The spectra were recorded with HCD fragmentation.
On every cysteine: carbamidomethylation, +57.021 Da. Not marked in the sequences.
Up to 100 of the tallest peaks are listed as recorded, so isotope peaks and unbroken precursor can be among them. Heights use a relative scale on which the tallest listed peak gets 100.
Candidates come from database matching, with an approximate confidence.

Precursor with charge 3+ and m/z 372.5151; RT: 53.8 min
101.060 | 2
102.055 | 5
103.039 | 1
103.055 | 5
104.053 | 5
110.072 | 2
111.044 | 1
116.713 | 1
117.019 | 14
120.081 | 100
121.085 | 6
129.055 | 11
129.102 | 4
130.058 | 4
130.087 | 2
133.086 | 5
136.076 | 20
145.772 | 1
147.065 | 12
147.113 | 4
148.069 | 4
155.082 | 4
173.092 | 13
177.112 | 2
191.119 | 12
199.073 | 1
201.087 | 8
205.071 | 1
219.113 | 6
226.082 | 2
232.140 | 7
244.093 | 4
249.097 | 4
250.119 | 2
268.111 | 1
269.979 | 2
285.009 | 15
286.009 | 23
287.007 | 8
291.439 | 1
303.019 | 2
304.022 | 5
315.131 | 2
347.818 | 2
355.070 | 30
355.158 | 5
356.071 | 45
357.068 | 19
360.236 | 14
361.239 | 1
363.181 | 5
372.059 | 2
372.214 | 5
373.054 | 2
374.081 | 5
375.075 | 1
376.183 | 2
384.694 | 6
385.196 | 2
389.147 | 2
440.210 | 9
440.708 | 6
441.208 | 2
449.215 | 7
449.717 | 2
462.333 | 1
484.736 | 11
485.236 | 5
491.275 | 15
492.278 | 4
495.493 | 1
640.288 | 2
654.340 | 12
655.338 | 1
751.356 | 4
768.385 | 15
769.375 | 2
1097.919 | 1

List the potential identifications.
FAENYMGRK, 0.99

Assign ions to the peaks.
102.055 -> E immonium, 104.053 -> M immonium, 120.081 -> F immonium, 121.085 -> F immonium M+1, 129.102 -> y1-H2O, 130.087 -> y1-NH3, 136.076 -> Y immonium, 147.113 -> y1, 173.092 -> internal AE-CO, 191.119 -> a2, 201.087 -> internal AE, 219.113 -> b2, 226.082 -> internal EN-H2O, 244.093 -> internal EN, 315.131 -> internal AEN, 360.236 -> y3, 361.239 -> y3 M+1, 376.183 -> y6-NH3^2, 384.694 -> y6^2, 385.196 -> y6^2 M+1, 440.210 -> y7-H2O^2, 440.708 -> y7-H2O^2 M+1, 441.208 -> y7-H2O^2 M+2, 449.215 -> y7^2, 449.717 -> y7^2 M+1, 484.736 -> y8^2, 485.236 -> y8^2 M+1, 491.275 -> y4, 492.278 -> y4 M+1, 654.340 -> y5, 655.338 -> y5 M+1, 751.356 -> y6-NH3, 768.385 -> y6

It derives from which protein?
Trifunctional enzyme subunit beta, mitochondrial (HADHB, P55084), residues 398 to 406.

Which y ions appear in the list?
y1, y3, y4, y5, y6, y7 and y8.